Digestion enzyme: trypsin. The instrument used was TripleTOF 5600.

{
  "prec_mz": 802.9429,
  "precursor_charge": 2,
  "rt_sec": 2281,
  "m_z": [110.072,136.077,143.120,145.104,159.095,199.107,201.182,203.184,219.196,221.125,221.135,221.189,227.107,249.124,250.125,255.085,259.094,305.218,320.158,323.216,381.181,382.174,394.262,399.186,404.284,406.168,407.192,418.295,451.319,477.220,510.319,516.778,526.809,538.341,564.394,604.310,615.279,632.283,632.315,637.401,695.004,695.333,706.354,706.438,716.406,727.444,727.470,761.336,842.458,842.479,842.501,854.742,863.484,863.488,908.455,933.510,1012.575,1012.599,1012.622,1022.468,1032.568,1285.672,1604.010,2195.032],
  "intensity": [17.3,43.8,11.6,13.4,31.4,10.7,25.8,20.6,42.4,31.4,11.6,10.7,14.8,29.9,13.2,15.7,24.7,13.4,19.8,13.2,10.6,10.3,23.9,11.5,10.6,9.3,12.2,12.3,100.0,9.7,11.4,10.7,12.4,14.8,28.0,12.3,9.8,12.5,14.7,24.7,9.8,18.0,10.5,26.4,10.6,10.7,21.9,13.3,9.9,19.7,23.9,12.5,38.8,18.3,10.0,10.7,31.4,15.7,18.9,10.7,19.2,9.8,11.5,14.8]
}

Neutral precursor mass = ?
The value is 1603.871 Da, the product of (m/z − 1.00728) and 2.

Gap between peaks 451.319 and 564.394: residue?
The residue matching the gap of 113.075 is leucine or isoleucine (L/I), residue mass 113.084.

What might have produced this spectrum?
TFASWGIDYLK[iTRAQ8plex] (very high)

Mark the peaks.
- Imm-Y, 136.077
- a2+, 221.125
- b2+, 249.124
- b3+, 320.158
- b4+, 407.192
- y1+, 451.319
- y2+, 564.394
- b6-H2O+, 632.283
- y3+, 727.470
- y4+, 842.501
- y6+, 1012.599

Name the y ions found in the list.
y1, y2, y3, y4 and y6.

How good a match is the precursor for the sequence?
The theoretical value, m/z 802.9349, yields a relative error of +9.9 ppm.

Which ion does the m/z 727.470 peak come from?
The peak at m/z 727.470 is assigned to y3+, which represents the last 3 residues (YLK), charge 1+.